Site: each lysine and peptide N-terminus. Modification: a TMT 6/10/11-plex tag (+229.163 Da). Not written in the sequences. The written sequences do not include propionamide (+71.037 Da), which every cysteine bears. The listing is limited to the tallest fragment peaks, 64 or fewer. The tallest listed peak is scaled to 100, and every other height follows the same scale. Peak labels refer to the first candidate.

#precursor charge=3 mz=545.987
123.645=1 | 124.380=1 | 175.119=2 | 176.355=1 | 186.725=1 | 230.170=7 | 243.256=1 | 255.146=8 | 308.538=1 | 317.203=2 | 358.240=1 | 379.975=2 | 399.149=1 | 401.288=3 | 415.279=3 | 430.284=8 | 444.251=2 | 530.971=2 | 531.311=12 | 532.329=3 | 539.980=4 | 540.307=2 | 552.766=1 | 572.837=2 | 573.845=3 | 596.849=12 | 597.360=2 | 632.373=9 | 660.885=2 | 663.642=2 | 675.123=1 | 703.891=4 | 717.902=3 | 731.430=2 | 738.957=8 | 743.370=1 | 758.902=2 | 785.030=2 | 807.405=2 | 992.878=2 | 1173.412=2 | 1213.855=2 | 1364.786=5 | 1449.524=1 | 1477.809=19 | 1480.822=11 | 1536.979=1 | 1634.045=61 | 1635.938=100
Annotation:
175.119	y1 +R
444.251	y4 +ATP
807.405	y7 +FSE
415.279	b3(2+) +EKI
532.329	b5(2+) +FS
596.849	b6(2+) +E
632.373	b7(2+) +A
1364.786	b8 +T
731.430	b9(2+) +P
255.146	y2-17
539.980	prec-18(3+)
540.307	prec-17(3+)
1635.938	prec
230.170	intact tag
Putative peptide: EKIFSEATPR - firm
Elemental formula: C68[13C]8H124N16[15N]2O21
Share of listed intensity explained: 48%
Source protein: NAD-dependent protein deacetylase sirtuin-2 (Sirt2, Q8VDQ8)
Protein positions: 211-220
Organism: Mus musculus
Residues whose order the peaks leave open: E1-I3, F4-S5

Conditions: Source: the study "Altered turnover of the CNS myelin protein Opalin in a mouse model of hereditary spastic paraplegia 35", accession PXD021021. Sample from Mus musculus. Sample conditions: material: brain myelin; mixed conditions: wild type and FA2H knockout at 6, 13 and 17 months. Peptides were produced with trypsin as the protease. The data come from LTQ Orbitrap Velos. Where isotope peaks gave a fragment's charge, it was converted to its singly charged m/z.